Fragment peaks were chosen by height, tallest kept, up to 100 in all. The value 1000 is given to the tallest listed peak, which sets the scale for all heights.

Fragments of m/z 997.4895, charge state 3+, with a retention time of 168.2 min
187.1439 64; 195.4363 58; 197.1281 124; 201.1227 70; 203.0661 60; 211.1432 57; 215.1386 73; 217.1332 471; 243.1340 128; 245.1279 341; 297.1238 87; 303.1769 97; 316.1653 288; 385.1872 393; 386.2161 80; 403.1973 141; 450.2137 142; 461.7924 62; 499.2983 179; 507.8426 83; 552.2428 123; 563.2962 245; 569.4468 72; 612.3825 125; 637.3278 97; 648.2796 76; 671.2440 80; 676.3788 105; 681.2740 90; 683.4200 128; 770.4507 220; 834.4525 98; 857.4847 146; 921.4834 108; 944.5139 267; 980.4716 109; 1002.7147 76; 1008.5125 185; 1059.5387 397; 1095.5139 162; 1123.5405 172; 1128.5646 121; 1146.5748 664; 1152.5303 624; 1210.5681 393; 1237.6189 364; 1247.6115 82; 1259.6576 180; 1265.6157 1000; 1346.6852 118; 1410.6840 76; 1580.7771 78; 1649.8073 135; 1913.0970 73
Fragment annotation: a2 at 187.1439, b2-H2O at 197.1281, SI internal at 201.1227, SD internal at 203.0661, IP internal at 211.1432, b2 at 215.1386, PF-CO internal at 217.1332, EL internal at 243.1340, PF internal at 245.1279, y2 at 303.1769, PFA internal at 316.1653, y3-CH4SO at 386.2161, PFAS internal at 403.1973, y3 at 450.2137, y4-CH4SO at 499.2983, y4 at 563.2962, y5-CH4SO at 612.3825, y5 at 676.3788, y6-CH4SO at 683.4200, y7-CH4SO at 770.4507, y7 at 834.4525, y8-CH4SO at 857.4847, y8 at 921.4834, y9-CH4SO at 944.5139, b8 at 980.4716, y9 at 1008.5125, y10-CH4SO at 1059.5387, b9 at 1095.5139, y10 at 1123.5405, y11-CH4SO at 1146.5748, b10 at 1152.5303, y11 at 1210.5681, a11 at 1237.6189, b11-H2O at 1247.6115, y12-CH4SO at 1259.6576, b11 at 1265.6157, y13-CH4SO at 1346.6852, y13 at 1410.6840, b14 at 1580.7771, b15-H2O at 1649.8073
Top candidate: LTAWELEHDGIPFASISDSSSAILM(+15.99)QR
Match probability: 0.99
Modifications: oxidation on M25
Theoretical neutral mass: 2989.4491 Da
Bonds covered: 15 of 26
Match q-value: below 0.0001
Protein: Methylthioribose-1-phosphate isomerase (mtnA, Q8KBH1)
Position in protein: 208-234
Organism: Chlorobaculum tepidum
Precursor neutral mass: 2989.447 Da
Order not fixed by the main ion series: L1-T2, A3-H8, P12-A14, S15-I16, S21-A22, Q26-R27

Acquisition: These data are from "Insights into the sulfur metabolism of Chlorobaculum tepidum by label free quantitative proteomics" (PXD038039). The biological source of the sample is Chlorobaculum tepidum TLS. Sample details: material: whole cell lysate; time: 40 hours post incubation. The proteins underwent trypsin digestion. The data were collected using HCD fragmentation.